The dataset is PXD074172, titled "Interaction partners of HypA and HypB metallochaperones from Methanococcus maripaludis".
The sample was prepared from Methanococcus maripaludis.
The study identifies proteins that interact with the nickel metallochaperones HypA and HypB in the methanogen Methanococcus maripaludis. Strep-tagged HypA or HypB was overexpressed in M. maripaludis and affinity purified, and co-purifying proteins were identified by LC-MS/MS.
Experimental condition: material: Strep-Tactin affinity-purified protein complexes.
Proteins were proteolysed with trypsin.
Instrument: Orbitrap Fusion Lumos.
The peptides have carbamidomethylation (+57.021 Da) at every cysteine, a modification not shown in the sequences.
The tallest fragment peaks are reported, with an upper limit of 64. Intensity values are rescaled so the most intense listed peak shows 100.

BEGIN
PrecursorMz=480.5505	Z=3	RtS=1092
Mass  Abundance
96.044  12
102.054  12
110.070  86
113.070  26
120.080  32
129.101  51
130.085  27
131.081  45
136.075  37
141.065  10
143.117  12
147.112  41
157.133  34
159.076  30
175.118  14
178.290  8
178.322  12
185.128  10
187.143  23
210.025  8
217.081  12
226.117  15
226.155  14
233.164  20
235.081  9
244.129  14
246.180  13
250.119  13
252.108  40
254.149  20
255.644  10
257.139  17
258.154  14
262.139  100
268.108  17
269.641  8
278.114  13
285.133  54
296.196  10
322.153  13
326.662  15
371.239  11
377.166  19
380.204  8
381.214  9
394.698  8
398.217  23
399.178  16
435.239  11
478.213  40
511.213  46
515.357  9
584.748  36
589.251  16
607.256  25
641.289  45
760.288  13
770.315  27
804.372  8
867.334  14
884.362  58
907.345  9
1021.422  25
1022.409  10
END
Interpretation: GTLFHNYETDDK
Assignment confidence: 99%
Molecular formula: C63H90N16O23
Monoisotopic mass: 1438.6365 Da
Precursor error: -4.7 ppm
Explained intensity: 73%
Neutral mass: 1438.630 Da
Stretches of unproven order: G1-T2
Assignments:
E immonium 102.054
H immonium 110.070
F immonium 120.080
y1-H2O 129.101
y1-NH3 130.085
a2 131.081
Y immonium 136.075
b2-H2O 141.065
y1 147.112
b2 159.076
internal-TD 217.081
y2-H2O 244.129
internal-NY-CO 250.119
internal-HN 252.108
b3-H2O 254.149
internal-FH-CO 257.139
y2 262.139
b5-H2O^2 269.641
internal-NY 278.114
internal-FH 285.133
b6-H2O^2 326.662
y3 377.166
internal-LFH 398.217
internal-FHN 399.178
y4 478.213
y8^2 511.213
y9^2 584.748
y5-H2O 589.251
y5 607.256
y10^2 641.289
y6 770.315
y7-NH3 867.334
y7 884.362
y8 1021.422